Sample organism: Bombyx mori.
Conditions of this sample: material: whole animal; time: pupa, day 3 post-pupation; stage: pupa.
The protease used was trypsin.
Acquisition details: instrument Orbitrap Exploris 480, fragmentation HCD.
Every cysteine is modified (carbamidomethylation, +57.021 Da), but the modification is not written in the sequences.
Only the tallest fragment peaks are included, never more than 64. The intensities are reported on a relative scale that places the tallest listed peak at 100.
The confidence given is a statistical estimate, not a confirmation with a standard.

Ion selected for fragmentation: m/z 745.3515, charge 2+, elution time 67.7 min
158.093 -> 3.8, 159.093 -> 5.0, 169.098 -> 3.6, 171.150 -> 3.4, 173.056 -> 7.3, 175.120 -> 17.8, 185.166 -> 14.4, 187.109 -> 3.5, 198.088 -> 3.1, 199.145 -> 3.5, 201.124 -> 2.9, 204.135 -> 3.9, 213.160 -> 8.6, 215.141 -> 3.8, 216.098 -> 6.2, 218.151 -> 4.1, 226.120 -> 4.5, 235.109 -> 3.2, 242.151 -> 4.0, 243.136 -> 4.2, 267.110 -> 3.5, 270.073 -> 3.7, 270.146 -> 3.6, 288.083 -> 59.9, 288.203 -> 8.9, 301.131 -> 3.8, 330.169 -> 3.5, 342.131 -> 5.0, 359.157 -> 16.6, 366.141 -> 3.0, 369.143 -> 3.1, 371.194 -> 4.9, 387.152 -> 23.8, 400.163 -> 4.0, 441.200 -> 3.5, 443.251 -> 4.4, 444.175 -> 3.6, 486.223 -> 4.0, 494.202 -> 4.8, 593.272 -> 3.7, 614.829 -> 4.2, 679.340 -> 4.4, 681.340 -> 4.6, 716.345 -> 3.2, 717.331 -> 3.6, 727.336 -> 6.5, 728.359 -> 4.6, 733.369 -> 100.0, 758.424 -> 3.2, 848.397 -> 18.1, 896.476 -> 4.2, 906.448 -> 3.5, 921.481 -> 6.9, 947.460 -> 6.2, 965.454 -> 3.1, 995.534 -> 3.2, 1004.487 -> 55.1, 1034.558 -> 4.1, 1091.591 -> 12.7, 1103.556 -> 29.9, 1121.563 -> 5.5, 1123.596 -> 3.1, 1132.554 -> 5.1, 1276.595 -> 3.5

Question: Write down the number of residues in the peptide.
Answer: It contains 14 residues.

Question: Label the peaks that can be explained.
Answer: 175.120 (y1 +R), 733.369 (y6), 848.397 (y7 +D), 947.460 (y8 +V), 1004.487 (y9 +G), 1103.556 (y10 +V), 173.056 (b2 +DG), 288.083 (b3 +D), 387.152 (b4 +V), 486.223 (b5 +V), 158.093 (y1-NH3), 716.345 (y6-NH3), 270.073 (b3-H2O), 369.143 (b4-H2O), 359.157 (a4), 171.150 (int. VV-CO), 199.145 (int. VV), 226.120 (int. PQ), 371.194 (int. GDVV)

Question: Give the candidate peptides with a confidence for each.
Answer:
1. DGDVVGVDPQTMTR | 0.99

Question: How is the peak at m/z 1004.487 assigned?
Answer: The signal at m/z 1004.487 is annotated y9: the last 9 residues (GVDPQTMTR), charge 1+.

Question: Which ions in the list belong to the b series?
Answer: b2, b3, b4 and b5.